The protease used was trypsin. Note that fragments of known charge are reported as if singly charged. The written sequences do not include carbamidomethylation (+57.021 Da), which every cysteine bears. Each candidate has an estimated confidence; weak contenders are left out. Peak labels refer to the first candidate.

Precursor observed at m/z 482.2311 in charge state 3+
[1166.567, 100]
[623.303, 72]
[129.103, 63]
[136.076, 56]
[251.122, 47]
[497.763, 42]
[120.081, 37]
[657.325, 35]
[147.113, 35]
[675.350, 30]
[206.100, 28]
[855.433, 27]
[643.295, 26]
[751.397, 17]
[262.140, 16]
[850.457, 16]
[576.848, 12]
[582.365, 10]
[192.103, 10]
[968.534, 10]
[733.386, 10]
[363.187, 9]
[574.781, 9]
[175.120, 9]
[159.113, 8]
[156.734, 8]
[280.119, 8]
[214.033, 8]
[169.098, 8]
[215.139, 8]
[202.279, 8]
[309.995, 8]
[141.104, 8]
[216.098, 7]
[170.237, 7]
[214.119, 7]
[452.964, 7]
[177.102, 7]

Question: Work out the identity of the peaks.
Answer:
m/z 147.113: y1 +K
m/z 262.140: y2 +D
m/z 363.187: y3 +T
m/z 623.303: y5 +PY
m/z 751.397: y6 +K
m/z 497.763: y9 2+ +GSV
m/z 1166.567: y11 +GD
m/z 657.325: y12 2+ +F
m/z 129.103: y1-H2O
m/z 733.386: y6-H2O
m/z 574.781: y11-H2O 2+
m/z 251.122: a2
m/z 120.081: immonium F
m/z 136.076: immonium Y

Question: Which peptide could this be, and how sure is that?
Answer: MFGDGSVKPYTDK - 99%

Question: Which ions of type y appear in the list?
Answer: y1, y2, y3, y5, y6, y9, y11 and y12.

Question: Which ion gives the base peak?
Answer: m/z 1166.567: y11, the last 11 residues (GDGSVKPYTDK), charge 1+.

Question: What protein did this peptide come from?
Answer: Heme oxygenase (LOC113499275, A0A7E5W4D9, Trichoplusia ni), residues 145 to 157.

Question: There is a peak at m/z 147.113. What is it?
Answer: The signal at m/z 147.113 is annotated y1: the last residue (K), charge 1+.